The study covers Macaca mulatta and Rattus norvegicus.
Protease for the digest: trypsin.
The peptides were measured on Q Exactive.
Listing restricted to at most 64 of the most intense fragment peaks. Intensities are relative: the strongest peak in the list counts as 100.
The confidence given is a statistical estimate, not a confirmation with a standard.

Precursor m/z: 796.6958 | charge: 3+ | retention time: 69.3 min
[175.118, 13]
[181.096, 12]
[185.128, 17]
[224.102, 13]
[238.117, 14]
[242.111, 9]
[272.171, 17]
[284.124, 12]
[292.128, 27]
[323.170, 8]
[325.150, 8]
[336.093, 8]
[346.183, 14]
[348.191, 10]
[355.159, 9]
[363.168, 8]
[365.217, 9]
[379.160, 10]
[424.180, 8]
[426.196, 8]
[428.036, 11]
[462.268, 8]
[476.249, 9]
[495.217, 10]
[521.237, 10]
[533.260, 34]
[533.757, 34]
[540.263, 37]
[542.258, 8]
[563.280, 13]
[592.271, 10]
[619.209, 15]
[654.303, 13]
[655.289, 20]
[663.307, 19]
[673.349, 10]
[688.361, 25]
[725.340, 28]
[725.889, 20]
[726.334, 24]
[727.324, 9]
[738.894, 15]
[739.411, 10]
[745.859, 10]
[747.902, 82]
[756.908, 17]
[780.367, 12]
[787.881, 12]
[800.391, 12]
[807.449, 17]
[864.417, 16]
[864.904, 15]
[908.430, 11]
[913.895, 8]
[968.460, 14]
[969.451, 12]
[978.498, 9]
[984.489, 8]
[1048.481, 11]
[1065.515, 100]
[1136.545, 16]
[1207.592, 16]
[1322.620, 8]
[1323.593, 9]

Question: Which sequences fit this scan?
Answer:
1. IAYQSPAS(ph)PADAAPGSVANGHGGGR 99%

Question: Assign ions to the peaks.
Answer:
  175.118 y1
  185.128 b2
  224.102 PGS-H2O internal
  242.111 PGS internal
  284.124 PAD internal
  336.093 PAS(ph) internal
  346.183 y4
  348.191 b3
  355.159 PADA internal
  363.168 AYQ internal
  379.160 YQS internal
  426.196 PADAA internal
  476.249 b4
  533.260 y12++
  533.757 y12++ isotope
  540.263 y6
  563.280 b5
  619.209 PAS(ph)PAD internal
  654.303 y7
  725.340 y8
  745.859 y17++
  780.367 y18-H3PO4++
  800.391 b8-H3PO4
  864.417 y20-H3PO4++
  968.460 y11
  1048.481 y12-NH3
  1065.515 y12
  1136.545 y13
  1207.592 y14
  1322.620 y15

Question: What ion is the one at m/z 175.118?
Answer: For m/z 175.118, the assignment is y1: the last residue (R), charge 1+.

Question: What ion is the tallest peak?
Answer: The annotation at m/z 1065.515 is y12, which stands for the last 12 residues (PGSVANGHGGGR), charge 1+.

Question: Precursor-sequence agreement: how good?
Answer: From the calculated m/z, 796.6958, an error of 0.0 ppm follows.

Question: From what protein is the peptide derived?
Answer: Ubiquitin-associated protein 2 (Ubap2, A0A0G2JYI7, Rattus norvegicus), residues 645 to 669.